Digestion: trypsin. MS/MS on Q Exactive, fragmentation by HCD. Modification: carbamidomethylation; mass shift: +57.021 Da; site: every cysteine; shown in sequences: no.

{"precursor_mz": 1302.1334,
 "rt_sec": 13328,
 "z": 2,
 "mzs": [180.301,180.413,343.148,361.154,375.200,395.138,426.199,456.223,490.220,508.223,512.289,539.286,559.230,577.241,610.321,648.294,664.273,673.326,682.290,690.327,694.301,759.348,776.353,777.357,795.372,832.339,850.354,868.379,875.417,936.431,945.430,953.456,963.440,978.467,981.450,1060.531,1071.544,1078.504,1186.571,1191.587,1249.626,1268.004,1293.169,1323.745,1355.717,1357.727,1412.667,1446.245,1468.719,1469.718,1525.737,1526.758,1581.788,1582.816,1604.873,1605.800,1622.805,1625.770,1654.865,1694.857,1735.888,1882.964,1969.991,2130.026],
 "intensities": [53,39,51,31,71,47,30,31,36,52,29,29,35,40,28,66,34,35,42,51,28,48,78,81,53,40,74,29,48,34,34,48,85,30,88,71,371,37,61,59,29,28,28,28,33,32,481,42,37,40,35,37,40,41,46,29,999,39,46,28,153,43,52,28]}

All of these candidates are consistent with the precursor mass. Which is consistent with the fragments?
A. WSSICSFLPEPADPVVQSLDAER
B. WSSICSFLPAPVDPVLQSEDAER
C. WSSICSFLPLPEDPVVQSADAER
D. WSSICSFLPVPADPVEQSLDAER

Answer: C, WSSICSFLPLPEDPVVQSADAER. Per candidate, the matched b and y ions number 12 for A, 12 for B, 16 for C and 12 for D.

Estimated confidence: 0.99
Fragment ions: 361.15 [b3]; 375.20 [y3]; 395.14 [int(CSF)]; 456.22 [b4-H2O]; 508.22 [int(ICSF)]; 648.29 [y6]; 776.35 [y7]; 850.35 [b7-H2O]; 875.42 [y8]; 953.46 [a8]; 963.44 [b8-H2O]; 981.45 [b8]; 1071.54 [y10]; 1078.50 [b9]; 1186.57 [y11]; 1191.59 [b10]; 1412.67 [y13]; 1622.81 [y15]; 1735.89 [y16]; 1882.96 [y17]; 1969.99 [y18]; 2130.03 [y19]